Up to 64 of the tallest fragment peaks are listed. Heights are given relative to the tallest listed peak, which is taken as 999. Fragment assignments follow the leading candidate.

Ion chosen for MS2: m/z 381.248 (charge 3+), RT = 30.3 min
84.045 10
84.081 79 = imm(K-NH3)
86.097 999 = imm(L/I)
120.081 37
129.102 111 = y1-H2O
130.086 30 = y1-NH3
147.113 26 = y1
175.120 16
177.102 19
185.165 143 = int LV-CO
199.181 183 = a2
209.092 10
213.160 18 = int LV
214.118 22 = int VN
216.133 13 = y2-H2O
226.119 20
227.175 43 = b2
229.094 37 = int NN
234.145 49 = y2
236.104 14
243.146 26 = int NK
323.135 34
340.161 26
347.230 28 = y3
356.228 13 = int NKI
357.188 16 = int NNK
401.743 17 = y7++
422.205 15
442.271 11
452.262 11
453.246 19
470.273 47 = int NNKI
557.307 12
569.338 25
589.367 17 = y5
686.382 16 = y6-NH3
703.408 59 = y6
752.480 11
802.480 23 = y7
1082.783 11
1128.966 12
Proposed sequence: LILVNNKISK (very strong, 99%)
Intensity explained: 87%
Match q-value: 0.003
Cleavage: one end was not made by the enzyme

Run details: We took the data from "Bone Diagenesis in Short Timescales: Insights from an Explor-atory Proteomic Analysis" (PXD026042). Material from Rattus rattus was analysed. Sample conditions: material: limb bone; extract: acid-insoluble guanidine hydrochloride extract. The digesting enzyme was trypsin. The spectra were recorded on Q Exactive HF.